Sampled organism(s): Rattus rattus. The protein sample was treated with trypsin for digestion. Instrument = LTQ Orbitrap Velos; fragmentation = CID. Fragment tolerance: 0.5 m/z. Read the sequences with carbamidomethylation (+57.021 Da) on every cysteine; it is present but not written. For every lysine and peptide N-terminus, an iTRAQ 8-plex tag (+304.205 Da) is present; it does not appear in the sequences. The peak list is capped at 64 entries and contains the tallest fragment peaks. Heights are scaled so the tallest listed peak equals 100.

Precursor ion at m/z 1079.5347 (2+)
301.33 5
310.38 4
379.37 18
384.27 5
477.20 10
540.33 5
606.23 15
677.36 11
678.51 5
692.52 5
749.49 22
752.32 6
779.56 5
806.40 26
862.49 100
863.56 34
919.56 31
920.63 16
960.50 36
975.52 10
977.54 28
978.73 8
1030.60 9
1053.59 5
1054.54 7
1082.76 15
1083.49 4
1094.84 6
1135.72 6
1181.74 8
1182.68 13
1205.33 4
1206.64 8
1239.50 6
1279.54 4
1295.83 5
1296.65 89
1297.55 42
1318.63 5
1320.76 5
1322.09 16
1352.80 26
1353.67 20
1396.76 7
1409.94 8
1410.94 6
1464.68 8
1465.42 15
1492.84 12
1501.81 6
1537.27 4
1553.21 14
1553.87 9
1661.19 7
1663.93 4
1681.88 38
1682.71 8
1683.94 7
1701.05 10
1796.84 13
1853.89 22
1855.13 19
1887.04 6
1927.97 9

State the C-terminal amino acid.
Arginine, R.

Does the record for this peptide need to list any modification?
No, none to report.

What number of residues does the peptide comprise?
17 residues in total.

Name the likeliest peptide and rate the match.
  GDEAELYVDIGAYGEPR, probability 0.99

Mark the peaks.
y8 (862.49), b9 (1296.65), b9 iso1 (1297.55), y15 (1681.88), y9-NH3 (960.50), y8 iso1 (863.56), b6 (919.56), y9 (977.54), b5 (806.40), y12 (1352.80), y7 (749.49), y12 iso1 (1353.67), b6 iso1 (920.63), b3 (606.23), b7 (1082.76), y16 (1796.84), b4 (677.36), b2 (477.20), b13 (1701.05), y15 iso1 (1682.71), b8 (1181.74), y9 iso1 (978.73), y13-NH3 (1464.68), b10 (1409.94), a7 (1054.54), b15 (1887.04), b10 iso1 (1410.94), y6 (692.52), y3-NH3 (384.27), b4 iso1 (678.51), y15-H2O (1663.93)

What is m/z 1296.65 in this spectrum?
That peak, m/z 1296.65, is b9: the first 9 residues (GDEAELYVD), charge 1+.

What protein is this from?
Delta(24)-sterol reductase (Dhcr24, Q5BQE6, Rattus norvegicus), residues 428 to 444.

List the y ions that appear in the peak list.
y6, y7, y8, y9, y12, y15 and y16.

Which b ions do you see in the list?
b2, b3, b4, b5, b6, b7, b8, b9, b10, b13 and b15.